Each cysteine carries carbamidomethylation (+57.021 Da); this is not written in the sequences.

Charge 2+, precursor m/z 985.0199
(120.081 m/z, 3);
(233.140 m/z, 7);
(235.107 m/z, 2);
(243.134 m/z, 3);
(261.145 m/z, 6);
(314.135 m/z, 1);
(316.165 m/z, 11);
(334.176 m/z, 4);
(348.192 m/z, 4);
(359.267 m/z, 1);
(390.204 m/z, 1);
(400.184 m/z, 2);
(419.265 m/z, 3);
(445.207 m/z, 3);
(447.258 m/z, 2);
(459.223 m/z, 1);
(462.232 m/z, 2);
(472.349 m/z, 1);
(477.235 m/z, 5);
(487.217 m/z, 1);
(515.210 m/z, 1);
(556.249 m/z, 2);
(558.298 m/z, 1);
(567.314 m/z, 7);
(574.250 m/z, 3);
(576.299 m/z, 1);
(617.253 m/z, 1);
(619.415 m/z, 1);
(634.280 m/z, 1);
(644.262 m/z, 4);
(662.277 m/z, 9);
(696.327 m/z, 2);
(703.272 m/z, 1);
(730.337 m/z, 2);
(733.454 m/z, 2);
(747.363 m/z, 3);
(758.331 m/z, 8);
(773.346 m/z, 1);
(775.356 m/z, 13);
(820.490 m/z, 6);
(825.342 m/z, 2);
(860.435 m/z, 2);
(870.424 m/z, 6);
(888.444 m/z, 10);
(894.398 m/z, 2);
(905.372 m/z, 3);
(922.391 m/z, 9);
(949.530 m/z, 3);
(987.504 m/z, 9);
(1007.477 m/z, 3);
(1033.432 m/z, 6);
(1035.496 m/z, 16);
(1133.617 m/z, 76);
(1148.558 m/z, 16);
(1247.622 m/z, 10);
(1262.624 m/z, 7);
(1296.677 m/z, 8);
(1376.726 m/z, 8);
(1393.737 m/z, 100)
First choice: VSFLEPYPSESNFILVK [very high, 99%]
Calculated monoisotopic mass: 1968.0244 Da | Mass error: +0.4 ppm | Matched intensity: 64% | Protein match: histidinol-phosphate transaminase (PPAR00522_LOCUS14040, A0A7S0V7D7) | Residues: 337-353 | Precursor neutral mass: 1968.025 Da
Assigned peaks: y3 359.267 | y4 472.349 | y5 619.415 | y6 733.454 | y7 820.490 | y8 949.530 | y10 1133.617 | y10²⁺ 567.314 | y11 1296.677 | y12 1393.737 | b3 334.176 | b4 447.258 | b5 576.299 | y12-NH3 1376.726 | b3-H2O 316.165 | b5-H2O 558.298 | a4 419.265 | internal SF 235.107 | internal LE 243.134 | internal PSE 314.135 | internal SFL 348.192 | internal FLE 390.204 | internal PYPS 445.207 | internal SNFI 462.232 | internal SFLE 477.235 | internal EPYP 487.217 | internal PSESN 515.210 | internal PYPSE 574.250 | internal PSESNF 662.277 | imm. F 120.081

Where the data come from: Sample species: Polytomella sp. SAG 198.80. Sample conditions: strain: SAG 198.80; material: cells; medium: HBP medium with butyrate (1 gC/L); time: exponential growth phase. For digestion, trypsin was used. Analysis was carried out on Q Exactive HF.